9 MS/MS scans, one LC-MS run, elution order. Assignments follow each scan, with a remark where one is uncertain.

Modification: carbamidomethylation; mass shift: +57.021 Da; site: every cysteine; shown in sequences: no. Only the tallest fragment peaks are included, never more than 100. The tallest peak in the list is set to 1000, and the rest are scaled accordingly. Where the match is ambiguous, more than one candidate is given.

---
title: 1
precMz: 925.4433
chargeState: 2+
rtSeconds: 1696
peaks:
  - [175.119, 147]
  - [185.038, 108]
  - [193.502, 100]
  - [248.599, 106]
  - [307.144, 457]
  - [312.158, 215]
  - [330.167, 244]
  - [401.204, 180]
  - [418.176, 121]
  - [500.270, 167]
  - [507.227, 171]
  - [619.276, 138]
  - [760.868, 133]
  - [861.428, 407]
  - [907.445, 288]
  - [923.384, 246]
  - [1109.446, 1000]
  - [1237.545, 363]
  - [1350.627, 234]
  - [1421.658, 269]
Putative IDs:
- VTEVALKGEGTEEAECK 0.99
Chemical formula: C76H128N20O31S; Backbone bonds with an ion: 8 of 16
Fragment annotation: y2 at 307.144; b3-H2O at 312.158; b3 at 330.167; TEVA internal at 401.204; y3-H2O at 418.176; b5 at 500.270; y4 at 507.227; y11(2+) at 619.276; y14(2+) at 760.868; y8 at 923.384; y10 at 1109.446; y11 at 1237.545; y12 at 1350.627; y13 at 1421.658

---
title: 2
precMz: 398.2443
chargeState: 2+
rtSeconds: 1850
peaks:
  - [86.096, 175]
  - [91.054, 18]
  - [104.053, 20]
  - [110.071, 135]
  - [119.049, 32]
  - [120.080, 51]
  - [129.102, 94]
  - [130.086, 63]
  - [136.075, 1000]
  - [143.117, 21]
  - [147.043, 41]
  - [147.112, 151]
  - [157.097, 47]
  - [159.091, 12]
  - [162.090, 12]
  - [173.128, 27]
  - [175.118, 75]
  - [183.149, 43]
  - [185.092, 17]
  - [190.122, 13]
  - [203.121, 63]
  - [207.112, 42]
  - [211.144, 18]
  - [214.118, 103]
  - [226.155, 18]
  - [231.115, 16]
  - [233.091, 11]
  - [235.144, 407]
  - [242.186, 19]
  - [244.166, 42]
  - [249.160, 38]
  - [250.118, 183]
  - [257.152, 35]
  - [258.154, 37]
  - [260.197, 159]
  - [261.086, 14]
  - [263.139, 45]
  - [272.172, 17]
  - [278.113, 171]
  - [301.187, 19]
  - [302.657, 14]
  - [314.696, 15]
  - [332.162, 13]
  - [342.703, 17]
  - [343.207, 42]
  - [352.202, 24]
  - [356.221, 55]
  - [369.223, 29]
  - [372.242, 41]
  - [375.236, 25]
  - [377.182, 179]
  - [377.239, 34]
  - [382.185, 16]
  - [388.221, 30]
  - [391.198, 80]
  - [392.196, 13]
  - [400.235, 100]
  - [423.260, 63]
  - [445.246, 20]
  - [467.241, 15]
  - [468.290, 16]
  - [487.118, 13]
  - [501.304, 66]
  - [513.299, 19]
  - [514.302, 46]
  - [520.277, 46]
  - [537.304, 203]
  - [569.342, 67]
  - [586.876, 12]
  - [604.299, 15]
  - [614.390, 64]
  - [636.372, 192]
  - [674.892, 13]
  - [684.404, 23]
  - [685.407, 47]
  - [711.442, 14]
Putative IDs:
- KPVQAPR 0.85
- another sequence or form 0.15
Chemical formula: C35H62N12O9; Backbone bonds with an ion: 4 of 6
Fragment annotation: y1 at 175.118; b2 at 226.155; y2 at 272.172; y3 at 343.207

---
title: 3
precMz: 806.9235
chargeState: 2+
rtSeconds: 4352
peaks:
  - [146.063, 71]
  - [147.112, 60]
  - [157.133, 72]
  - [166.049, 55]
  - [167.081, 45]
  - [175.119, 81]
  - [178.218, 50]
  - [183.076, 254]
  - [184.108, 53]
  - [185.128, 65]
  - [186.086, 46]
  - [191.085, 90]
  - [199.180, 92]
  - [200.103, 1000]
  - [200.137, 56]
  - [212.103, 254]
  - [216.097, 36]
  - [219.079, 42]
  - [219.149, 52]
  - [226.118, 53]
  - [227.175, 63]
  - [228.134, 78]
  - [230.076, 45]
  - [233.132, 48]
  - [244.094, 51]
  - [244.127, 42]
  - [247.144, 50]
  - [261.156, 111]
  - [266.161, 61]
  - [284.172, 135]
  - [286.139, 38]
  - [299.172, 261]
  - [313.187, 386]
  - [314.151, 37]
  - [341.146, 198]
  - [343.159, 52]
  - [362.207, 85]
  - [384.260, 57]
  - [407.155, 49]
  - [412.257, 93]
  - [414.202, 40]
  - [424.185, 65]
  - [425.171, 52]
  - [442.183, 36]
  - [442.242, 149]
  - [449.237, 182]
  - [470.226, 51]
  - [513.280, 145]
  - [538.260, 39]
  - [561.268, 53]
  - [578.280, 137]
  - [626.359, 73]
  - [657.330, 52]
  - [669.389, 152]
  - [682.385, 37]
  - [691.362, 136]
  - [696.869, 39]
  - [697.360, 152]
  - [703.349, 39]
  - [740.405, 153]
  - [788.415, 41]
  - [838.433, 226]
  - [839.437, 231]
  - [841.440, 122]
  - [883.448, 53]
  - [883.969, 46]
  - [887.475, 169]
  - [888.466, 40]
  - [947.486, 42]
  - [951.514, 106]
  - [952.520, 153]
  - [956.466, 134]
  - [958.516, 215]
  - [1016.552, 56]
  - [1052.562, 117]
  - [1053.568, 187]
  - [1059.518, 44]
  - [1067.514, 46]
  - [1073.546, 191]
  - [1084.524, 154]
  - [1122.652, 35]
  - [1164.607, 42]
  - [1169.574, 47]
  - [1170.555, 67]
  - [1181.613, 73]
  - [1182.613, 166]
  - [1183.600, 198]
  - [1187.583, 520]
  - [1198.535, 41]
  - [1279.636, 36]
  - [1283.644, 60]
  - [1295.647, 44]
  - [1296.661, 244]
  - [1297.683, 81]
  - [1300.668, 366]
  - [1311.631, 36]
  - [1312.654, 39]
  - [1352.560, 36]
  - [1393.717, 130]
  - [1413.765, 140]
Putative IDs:
- AQIINDAFNLASAHK 0.99
Chemical formula: C71H113N21O22; Backbone bonds with an ion: 12 of 14
Fragment annotation: y1 at 147.112; b2-NH3 at 183.076; b2 at 200.103; y2-H2O at 266.161; y2 at 284.172; NLA internal at 299.172; b3 at 313.187; INDA internal at 414.202; y4 at 442.242; y5 at 513.280; y6 at 626.359; y7 at 740.405; y8 at 887.475; y9 at 958.516; y10 at 1073.546; y11-H2O at 1169.574; y11-NH3 at 1170.555; y11 at 1187.583; y12-NH3 at 1283.644; y12 at 1300.668; b13-NH3 at 1312.654; y13 at 1413.765
Likely interfering peptide: MSPNETLFLESTNK (2+, m/z 805.89): b2 at 219.079; y2 at 261.156; y3 at 362.207; y4 at 449.237; y5 at 578.280; y6 at 691.362; y7 at 838.433; y8 at 951.514; y9 at 1052.562; y10 at 1181.613; y11 at 1295.647

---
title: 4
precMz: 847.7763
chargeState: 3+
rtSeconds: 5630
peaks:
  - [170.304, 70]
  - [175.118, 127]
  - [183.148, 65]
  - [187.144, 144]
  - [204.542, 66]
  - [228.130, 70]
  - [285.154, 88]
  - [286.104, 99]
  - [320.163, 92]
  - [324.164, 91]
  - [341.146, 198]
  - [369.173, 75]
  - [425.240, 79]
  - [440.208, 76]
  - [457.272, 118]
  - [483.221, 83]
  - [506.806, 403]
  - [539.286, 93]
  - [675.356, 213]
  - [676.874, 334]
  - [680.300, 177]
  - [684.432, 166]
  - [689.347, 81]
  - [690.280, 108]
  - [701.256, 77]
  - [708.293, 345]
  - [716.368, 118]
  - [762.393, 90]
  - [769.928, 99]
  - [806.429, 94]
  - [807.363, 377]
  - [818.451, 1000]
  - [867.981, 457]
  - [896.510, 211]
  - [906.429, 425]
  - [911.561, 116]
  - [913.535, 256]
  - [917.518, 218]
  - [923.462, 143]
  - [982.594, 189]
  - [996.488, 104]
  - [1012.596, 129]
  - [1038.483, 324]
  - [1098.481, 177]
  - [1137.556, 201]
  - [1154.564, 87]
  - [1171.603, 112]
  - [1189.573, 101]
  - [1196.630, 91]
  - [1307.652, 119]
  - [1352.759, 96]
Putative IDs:
- [Gln->pyro-Glu]-QVASDSHVVPSVPQDVPAFVRPAR 0.90
Chemical formula: C113H177N33O34; Backbone bonds with an ion: 9 of 23
Fragment annotation: y1 at 175.118; SHV internal at 324.164; PQD internal at 341.146; b4 at 369.173; y8(2+) at 457.272; y9(2+) at 506.806; y12(2+) at 676.874; a7 at 680.300; b7-H2O at 690.280; b7 at 708.293; y14(2+) at 769.928; b8 at 807.363; y15(2+) at 818.451; y16(2+) at 867.981; y8-NH3 at 896.510; b9 at 906.429; y8 at 913.535; y17(2+) at 917.518; y9 at 1012.596; b12 at 1189.573

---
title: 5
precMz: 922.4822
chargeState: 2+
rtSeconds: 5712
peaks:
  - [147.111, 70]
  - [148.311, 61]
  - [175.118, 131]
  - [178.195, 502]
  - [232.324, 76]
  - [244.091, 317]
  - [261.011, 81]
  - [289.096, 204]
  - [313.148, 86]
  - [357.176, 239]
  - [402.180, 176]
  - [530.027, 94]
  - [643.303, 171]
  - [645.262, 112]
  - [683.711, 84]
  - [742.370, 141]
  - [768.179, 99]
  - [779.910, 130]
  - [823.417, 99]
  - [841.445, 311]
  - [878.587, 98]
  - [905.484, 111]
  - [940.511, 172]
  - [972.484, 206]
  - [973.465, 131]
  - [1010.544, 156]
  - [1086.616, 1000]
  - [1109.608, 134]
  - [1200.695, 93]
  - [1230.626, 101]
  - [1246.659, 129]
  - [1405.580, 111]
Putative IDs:
- NELCQLPPEGYVVVVK 0.90
Chemical formula: C83H134N20O25S; Backbone bonds with an ion: 5 of 15
Fragment annotation: y1 at 147.111; b2 at 244.091; b3 at 357.176; LCQ internal at 402.180; PPEGYV internal at 643.303; b5 at 645.262; y10 at 1086.616

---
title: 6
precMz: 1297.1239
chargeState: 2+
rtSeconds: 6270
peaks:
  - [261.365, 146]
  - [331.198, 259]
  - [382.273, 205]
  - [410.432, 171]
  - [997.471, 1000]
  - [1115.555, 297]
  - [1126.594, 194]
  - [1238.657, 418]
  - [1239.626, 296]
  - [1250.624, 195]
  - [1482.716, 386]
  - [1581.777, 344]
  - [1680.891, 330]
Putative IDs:
- TFDPTTSYVVEDLKPNTEYAFR 0.90
Chemical formula: C118H173N27O39; Backbone bonds with an ion: 6 of 21
Fragment annotation: y8 at 997.471; y19(2+) at 1115.555; y10 at 1238.657; y12 at 1482.716; y13 at 1581.777; y14 at 1680.891

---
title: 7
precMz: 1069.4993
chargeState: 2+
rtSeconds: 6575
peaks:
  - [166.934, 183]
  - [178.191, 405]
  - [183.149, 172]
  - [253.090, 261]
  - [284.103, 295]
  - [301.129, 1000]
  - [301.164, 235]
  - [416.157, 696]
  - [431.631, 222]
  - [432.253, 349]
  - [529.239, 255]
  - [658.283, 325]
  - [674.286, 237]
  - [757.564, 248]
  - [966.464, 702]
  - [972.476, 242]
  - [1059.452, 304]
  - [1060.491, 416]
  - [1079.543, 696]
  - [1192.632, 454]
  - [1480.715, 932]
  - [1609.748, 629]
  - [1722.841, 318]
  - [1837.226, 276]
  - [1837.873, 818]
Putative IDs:
- YHDLECQLIQEFTSAQR 0.90
Chemical formula: C92H140N26O31S; Backbone bonds with an ion: 7 of 16
Fragment annotation: b2 at 301.129; b3 at 416.157; b4 at 529.239; b5 at 658.283; y8 at 966.464; b8 at 1059.452; prec-H2O(2+) at 1060.491; y9 at 1079.543; y10 at 1192.632; y12 at 1480.715; y13 at 1609.748; y14 at 1722.841; y15 at 1837.873

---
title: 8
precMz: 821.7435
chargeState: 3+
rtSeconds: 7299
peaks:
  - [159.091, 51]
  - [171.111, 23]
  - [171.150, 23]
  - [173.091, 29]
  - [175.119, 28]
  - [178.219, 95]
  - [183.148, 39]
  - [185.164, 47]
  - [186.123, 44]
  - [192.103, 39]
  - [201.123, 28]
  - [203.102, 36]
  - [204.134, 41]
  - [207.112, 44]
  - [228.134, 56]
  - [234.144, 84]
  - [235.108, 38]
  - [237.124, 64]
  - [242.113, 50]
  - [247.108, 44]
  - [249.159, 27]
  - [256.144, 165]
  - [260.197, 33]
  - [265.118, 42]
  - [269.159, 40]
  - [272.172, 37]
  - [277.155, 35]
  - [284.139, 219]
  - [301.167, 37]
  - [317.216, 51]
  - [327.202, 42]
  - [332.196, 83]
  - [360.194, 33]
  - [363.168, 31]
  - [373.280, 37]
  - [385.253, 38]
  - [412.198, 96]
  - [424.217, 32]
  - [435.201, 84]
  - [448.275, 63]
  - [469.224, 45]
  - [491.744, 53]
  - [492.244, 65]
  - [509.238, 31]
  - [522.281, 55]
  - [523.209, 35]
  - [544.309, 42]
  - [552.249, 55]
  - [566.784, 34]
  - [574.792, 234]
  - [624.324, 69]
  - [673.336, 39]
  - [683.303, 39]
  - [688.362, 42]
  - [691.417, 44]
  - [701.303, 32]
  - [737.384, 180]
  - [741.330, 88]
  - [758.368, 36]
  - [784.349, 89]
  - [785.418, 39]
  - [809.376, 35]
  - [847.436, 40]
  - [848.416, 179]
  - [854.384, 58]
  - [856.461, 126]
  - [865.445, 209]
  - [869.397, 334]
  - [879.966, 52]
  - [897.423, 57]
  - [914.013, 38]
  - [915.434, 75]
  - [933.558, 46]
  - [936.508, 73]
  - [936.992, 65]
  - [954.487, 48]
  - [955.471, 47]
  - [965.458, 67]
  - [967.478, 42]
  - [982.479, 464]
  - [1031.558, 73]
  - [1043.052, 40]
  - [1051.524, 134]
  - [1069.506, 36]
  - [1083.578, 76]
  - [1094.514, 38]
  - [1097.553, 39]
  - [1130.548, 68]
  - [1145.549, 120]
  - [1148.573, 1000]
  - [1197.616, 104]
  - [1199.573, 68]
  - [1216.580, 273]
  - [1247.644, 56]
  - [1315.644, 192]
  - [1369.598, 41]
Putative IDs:
- KAFCSFQIYAVPWQGTMTLSK 0.99
Chemical formula: C114H171N27O30S2; Backbone bonds with an ion: 11 of 20
Fragment annotation: imm. W at 159.091; AV internal at 171.111; LS internal at 201.123; SF-CO internal at 207.112; y2 at 234.144; SF internal at 235.108; IY-CO internal at 249.159; PW-CO internal at 256.144; IY internal at 277.155; PW internal at 284.139; y7-H2O(2+) at 360.194; SFQ internal at 363.168; PWQ internal at 412.198; y8-H2O(2+) at 424.217; b7(2+) at 435.201; y4 at 448.275; b8(2+) at 491.744; b8(2+) 13C at 492.244; y10(2+) at 574.792; y11(2+) at 624.324; PWQGTM internal at 701.303; y7 at 737.384; b6 at 741.330; y8-H2O at 847.436; y8-NH3 at 848.416; y8 at 865.445; b7 at 869.397; a8 at 954.487; b8-NH3 at 965.458; b8 at 982.479; y9 at 1051.524; b9 at 1145.549; y10 at 1148.573; b10 at 1216.580; y11 at 1247.644; b11 at 1315.644
Likely interfering peptide: LAFLNVQAAEEALPR (2+, m/z 821.45): y1 at 175.119; y2 at 272.172; b3 at 332.196; y3 at 385.253; y7 at 785.418; y10 at 1083.578; y11 at 1197.616

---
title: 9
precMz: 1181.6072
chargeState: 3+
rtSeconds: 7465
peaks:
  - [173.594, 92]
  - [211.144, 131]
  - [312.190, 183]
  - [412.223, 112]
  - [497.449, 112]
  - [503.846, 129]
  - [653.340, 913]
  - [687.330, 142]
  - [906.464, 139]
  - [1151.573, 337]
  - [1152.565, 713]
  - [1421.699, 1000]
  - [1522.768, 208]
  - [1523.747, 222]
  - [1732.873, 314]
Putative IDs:
- ESQLAHIKDEPPPLSPAPLTPATPSSLDPFFSR 0.60
- another sequence or form 0.40
Fragment annotation: PL internal at 211.144; PLT internal at 312.190; y5 at 653.340; b10 at 1151.573; y10 at 1152.565; y13 at 1421.699; y14 at 1522.768; y16 at 1732.873

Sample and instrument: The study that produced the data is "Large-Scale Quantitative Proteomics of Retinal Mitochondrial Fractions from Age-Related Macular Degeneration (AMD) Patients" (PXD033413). Source organism: Homo sapiens. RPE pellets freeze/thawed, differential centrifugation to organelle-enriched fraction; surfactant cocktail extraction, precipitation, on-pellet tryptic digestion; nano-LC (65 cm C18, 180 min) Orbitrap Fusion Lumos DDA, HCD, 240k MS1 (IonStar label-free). Sample conditions: material: retinal pigment epithelium, organelle-enriched fraction; clinical group: early AMD (Minnesota Grading System stage 2). Digested with trypsin. Data acquired on Orbitrap Fusion Lumos.